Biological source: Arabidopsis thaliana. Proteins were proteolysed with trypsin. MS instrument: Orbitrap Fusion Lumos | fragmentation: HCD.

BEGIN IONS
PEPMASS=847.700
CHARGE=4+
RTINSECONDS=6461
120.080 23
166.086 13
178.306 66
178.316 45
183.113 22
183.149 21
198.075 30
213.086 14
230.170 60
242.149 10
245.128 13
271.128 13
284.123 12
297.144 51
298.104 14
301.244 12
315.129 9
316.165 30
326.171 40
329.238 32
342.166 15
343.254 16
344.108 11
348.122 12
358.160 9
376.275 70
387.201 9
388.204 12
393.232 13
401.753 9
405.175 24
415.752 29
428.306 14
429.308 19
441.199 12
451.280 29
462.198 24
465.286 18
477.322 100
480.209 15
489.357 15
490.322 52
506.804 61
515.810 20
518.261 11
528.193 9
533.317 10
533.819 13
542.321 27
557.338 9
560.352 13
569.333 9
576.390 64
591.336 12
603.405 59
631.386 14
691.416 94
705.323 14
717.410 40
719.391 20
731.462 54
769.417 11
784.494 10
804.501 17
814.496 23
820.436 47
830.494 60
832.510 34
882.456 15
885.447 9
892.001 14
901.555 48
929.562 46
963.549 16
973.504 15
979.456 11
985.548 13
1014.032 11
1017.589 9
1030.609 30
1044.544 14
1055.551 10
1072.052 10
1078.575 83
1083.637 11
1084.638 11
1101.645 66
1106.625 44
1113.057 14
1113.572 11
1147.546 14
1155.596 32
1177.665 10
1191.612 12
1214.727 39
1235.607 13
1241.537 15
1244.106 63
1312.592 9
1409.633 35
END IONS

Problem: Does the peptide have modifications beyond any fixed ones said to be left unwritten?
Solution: Yes, list a TMT 6/10/11-plex tag on the N-terminus, a TMT 6/10/11-plex tag on K13 and a TMT 6/10/11-plex tag on K23.

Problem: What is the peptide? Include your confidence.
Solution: [+229.1629]-LFIQTMDPADEDK[+229.1629]FDFDPLDVTK[+229.1629] - almost certain

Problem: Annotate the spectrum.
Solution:
- 120.080: imm(F)
- 230.170: whole tag
- 284.123: int DPA
- 326.171: int DPL
- 343.254: b1+
- 348.122: int TMD
- 376.275: y1+
- 441.199: int DPLD
- 451.280: y6++
- 477.322: y2+
- 490.322: b2+
- 528.193: int PADED
- 576.390: y3+
- 603.405: b3+
- 691.416: y4+
- 731.462: b4+
- 804.501: y5+
- 814.496: b5-H2O+
- 832.510: b5+
- 885.447: int PADEDK[+229.1629]
- 892.001: y11++
- 901.555: y6+
- 963.549: b6+
- 973.504: b13-NH3++
- 1014.032: y13++
- 1055.551: b14++
- 1078.575: b7+
- 1113.057: b15++
- 1155.596: y16++
- 1244.106: b17++

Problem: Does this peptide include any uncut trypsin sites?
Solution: 1 found, after K13.

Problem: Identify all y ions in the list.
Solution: y1, y2, y3, y4, y5, y6, y11, y13 and y16.

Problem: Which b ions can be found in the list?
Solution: b1, b2, b3, b4, b5, b6, b7, b14, b15 and b17.